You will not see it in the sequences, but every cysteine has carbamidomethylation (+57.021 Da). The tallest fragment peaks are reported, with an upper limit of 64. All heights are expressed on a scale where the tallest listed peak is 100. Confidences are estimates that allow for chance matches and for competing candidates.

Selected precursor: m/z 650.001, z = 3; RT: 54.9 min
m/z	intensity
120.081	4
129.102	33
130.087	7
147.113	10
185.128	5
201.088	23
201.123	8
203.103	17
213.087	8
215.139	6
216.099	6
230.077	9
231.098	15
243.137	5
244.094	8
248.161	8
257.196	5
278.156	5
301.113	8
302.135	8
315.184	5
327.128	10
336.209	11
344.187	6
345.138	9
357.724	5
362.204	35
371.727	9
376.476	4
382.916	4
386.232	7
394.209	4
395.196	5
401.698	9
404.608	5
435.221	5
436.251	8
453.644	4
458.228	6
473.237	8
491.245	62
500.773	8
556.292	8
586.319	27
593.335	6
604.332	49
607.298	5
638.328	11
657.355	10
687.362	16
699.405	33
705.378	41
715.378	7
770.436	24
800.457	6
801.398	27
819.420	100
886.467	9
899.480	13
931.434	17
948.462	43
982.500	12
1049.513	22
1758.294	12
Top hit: KKEAEIAETENTLENTK
Conf.: confident
Share of listed intensity explained: 76%
Bonds covered: 14 of 16
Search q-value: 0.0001
Protein match: Merozoite surface protein 1 (MSP1, Q8I0U8)
Annotated peaks: 147.113 -> y1 +K, 248.161 -> y2 +T, 362.204 -> y3 +N, 491.245 -> y4 +E, 604.332 -> y5 +L, 705.378 -> y6 +T, 819.420 -> y7 +N, 948.462 -> y8 +E, 1049.513 -> y9 +T, 607.298 -> y16+++, 257.196 -> b2 +KK, 129.102 -> b2++, 586.319 -> b5 +EAE, 699.405 -> b6 +I, 770.436 -> b7 +A, 899.480 -> b8 +E, 500.773 -> b9++ +T, 130.087 -> y1-NH3, 473.237 -> y4-H2O, 687.362 -> y6-H2O, 401.698 -> y7-NH3++, 931.434 -> y8-NH3, 556.292 -> b10-H2O++, 185.128 -> IA internal, 201.088 -> EA internal, 203.103 -> ET-CO internal, 213.087 -> ET-H2O internal, 215.139 -> TL internal, 216.099 -> NT internal, 231.098 -> ET internal, 244.094 -> EN internal, 302.135 -> AET internal, 327.128 -> TEN-H2O internal, 345.138 -> TEN internal, 458.228 -> KEAE internal

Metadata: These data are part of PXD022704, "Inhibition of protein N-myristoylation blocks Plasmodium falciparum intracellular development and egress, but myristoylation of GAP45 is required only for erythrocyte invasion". The origin of the sample is Plasmodium falciparum 3D7. Sample details: strain: 3D7; material: schizont-stage parasites (saponin-lysed infected erythrocytes); treatment: vehicle (DMSO); time: 11 hours labelling, 34 to 45 hours post-invasion; medium: RPMI 1640 with Albumax II; extract: YnMyr-labelled proteins, neutravidin enriched. Enzyme used for proteolysis: trypsin. The mass spectrometer was Q Exactive.